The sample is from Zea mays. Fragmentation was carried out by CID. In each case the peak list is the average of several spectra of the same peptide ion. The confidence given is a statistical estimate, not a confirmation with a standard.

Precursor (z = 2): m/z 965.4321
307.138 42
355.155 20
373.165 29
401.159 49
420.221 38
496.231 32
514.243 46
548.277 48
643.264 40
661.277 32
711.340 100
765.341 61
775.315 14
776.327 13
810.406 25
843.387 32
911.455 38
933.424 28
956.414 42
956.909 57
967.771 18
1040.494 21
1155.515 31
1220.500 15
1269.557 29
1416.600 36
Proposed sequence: EDGVIM(+15.99)NDETVYQLC(+57.02)K
Confidence in the match: near certain, 99%
Molecular formula: C80H128N20O31S2 | Calculated mass: 1928.8496 Da | Intensity explained: 94% | Stretches of unproven order: E1-D2, G3-V4, C15-K16
Ion assignments: y2 307.138, y3 420.221, y4 548.277, y5 711.340, y6 810.406, y7 911.455, y8 1040.494, y9 1155.515, y10 1269.557, y11 1416.600, y12^2+ 765.341, y14^2+ 843.387, b4 401.159, b5 514.243, b6 661.277, b7 775.315, b5-H2O 496.231, b6-H2O 643.264, a4 373.165, p-CH4SO^2+ 933.424, p-H2O^2+ 956.414, p-NH3^2+ 956.909, b7 isotope 776.327